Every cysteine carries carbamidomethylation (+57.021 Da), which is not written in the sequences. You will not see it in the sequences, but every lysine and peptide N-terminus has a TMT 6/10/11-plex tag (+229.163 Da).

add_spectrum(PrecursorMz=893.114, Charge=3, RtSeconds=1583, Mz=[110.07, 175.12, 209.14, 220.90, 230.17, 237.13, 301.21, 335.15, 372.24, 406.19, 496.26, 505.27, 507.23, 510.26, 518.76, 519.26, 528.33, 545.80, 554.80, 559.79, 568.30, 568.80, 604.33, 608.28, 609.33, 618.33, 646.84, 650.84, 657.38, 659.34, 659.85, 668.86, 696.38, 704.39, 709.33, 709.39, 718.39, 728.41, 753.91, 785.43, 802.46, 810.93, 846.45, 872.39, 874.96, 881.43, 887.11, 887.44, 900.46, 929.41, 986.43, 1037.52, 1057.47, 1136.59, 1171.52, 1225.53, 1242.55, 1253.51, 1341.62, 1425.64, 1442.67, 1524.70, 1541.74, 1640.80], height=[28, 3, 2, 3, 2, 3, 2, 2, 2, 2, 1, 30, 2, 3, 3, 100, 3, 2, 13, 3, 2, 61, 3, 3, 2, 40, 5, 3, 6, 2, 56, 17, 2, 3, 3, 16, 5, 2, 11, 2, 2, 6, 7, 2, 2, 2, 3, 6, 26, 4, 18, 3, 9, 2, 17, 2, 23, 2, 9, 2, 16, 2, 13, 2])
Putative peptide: AAGVEAGDHVVTVANAGGYTTTACR
Est. probability: 99%
Alternatives: none
Modified residues: only the fixed ones; Share of listed intensity explained: 88%; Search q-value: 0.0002; Observed mass: 2676.320 Da; Order not fixed by the main ion series: G3-V4
Explained peaks: Imm-H 110.07; y1 175.12; HV-28 internal 209.14; whole tag 230.17; HV internal 237.13; b1 301.21; y2 335.15; b2 372.24; y3 406.19; y4 507.23; b9-18^2 510.26; b9^2 519.26; b4 528.33; b10-18^2 559.79; b10^2 568.80; y5 608.28; b11-18^2 609.33; b11^2 618.33; b5 657.38; b12-18^2 659.85; b12^2 668.86; y6 709.33; b13-18^2 709.39; b13^2 718.39; b6 728.41; b14^2 753.91; b7 785.43; b15^2 810.93; b16^2 846.45; y7 872.39; b17^2 874.96; precursor-18^3 887.11; precursor-17^3 887.44; b8 900.46; y8 929.41; y9 986.43; b9 1037.52; y10 1057.47; b10 1136.59; y11 1171.52; y12-17 1225.53; y12 1242.55; y13 1341.62; y14-17 1425.64; y14 1442.67; y15-17 1524.70; y15 1541.74; y16 1640.80

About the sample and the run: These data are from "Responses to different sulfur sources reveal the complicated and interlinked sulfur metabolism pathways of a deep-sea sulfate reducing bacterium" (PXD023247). Sampled organism(s): Oceanidesulfovibrio marinus. Conditions of this sample: run type: fraction series; strain: CS1; material: cells. Digestion of the proteins employed trypsin. Spectra were acquired by HCD fragmentation; the instrument was Q Exactive Plus.